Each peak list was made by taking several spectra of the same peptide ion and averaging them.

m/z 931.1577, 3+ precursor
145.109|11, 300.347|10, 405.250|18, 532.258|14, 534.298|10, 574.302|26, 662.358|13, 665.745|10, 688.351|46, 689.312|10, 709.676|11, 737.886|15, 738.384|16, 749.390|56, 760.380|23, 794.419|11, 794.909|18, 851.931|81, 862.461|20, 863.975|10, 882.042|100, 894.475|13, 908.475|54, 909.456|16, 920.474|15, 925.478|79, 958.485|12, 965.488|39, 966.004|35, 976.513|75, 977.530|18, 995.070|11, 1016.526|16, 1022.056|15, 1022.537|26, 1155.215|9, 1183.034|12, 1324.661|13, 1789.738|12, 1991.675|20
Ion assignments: 405.25 -> y2 +NK[iTRAQ4plex] | 534.30 -> y3 +E | 662.36 -> y4 +Q | 749.39 -> y5 +S | 862.46 -> y6 +I | 976.51 -> y7 +N | 1016.53 -> y15++ | 532.26 -> b3 +[iTRAQ4plex]-YSH | 760.38 -> b5 +ID | 574.30 -> b7++ +K[iTRAQ4plex]D | 688.35 -> b9++ +ID | 737.89 -> b10++ +V | 794.91 -> b11++ +N | 851.93 -> b12++ +N | 908.48 -> b13++ +I | 965.49 -> b14++ +N | 1022.06 -> b15++ +I | 958.49 -> y7-H2O | 925.48 -> precursor-NH3+++ | 145.11 -> cleaved tag | 738.38 -> b10++ isotope | 966.00 -> b14++ isotope | 977.53 -> y7 isotope
Top candidate: [iTRAQ4plex]-YSHIDK[iTRAQ4plex]DIDVNNINISQENK[iTRAQ4plex] (confident, 99%)
Formula: C112[13C]9H195N32[15N]3O40

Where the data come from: Sampled organism(s): Plasmodium falciparum. Fragment ions were generated by HCD.